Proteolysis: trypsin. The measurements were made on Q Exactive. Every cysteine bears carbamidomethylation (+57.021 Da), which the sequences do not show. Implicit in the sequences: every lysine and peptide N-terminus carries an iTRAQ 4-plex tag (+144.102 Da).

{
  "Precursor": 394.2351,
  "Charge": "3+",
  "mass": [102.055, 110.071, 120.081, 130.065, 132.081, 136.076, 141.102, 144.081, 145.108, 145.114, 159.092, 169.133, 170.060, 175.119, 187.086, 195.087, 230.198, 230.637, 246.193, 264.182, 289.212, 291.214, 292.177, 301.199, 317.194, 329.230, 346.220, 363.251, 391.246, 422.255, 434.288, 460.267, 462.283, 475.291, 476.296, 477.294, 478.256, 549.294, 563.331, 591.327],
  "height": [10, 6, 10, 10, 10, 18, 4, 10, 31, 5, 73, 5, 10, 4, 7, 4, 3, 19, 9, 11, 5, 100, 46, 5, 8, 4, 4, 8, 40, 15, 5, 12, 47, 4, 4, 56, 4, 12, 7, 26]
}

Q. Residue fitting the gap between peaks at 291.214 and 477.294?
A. Between the peaks lies a gap of 186.080, matching tryptophan (W), for which the residue mass is 186.079.

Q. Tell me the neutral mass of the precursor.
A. Multiplying (m/z − 1.00728) by 3 gives a neutral mass of 1179.683 Da.

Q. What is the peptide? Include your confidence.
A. FVAELWK (confidence 0.99)

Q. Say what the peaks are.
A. {"291.214": "y1+", "159.092": "imm. W", "477.294": "y2+", "462.283": "b3+", "292.177": "b1+", "391.246": "b2+", "145.108": "intact tag", "591.327": "b4+", "230.637": "y2-NH3++", "460.267": "y2-NH3+", "264.182": "a1+", "102.055": "imm. E", "120.081": "imm. F", "363.251": "a2+", "563.331": "a4+", "434.288": "a3+"}

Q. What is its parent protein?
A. Myosin-10 (Myh10, Q61879), residues 614 to 620.